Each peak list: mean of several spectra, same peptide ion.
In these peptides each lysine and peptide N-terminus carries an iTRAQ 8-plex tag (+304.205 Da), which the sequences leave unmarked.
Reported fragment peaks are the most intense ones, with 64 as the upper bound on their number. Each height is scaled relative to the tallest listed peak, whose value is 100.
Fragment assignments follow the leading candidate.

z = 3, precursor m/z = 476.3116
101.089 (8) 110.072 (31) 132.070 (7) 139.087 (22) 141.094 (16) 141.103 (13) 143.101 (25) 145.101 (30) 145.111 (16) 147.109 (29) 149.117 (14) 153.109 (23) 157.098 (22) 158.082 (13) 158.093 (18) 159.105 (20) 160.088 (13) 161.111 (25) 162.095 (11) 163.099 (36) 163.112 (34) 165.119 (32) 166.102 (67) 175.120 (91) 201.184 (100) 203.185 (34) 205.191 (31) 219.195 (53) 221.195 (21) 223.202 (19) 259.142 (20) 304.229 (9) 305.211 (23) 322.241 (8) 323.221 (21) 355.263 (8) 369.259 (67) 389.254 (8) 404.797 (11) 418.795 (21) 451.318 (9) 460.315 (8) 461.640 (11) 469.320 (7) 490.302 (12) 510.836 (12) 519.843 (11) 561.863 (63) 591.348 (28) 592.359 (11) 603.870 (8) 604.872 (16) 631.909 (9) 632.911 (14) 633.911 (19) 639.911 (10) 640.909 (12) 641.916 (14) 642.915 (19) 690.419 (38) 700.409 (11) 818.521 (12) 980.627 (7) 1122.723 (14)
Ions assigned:
* 158.093 = y1-NH3
* 175.120 = y1
* 259.142 = y2-NH3
* 305.211 = tag ion
* 369.259 = b1++
* 389.254 = y3
* 418.795 = b2++
* 460.315 = b3-H2O++
* 469.320 = b3++
* 490.302 = y4
* 510.836 = b4-H2O++
* 519.843 = b4++
* 591.348 = y5
* 592.359 = y5 isotope
* 690.419 = y6
Top candidate: KVTTLTR
Probability correct: 99%
PTMs: only the fixed ones
Formula: C49[13C]14H115N17[15N]2O17
Share of listed intensity explained: 26%
Cleavages seen: 5 of 6
Protein: Aspartate-semialdehyde dehydrogenase (asd, P0A9Q9)
Order not shown by the fragments: L5-T6

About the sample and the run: Source organism: Escherichia coli. Fragmentation by HCD.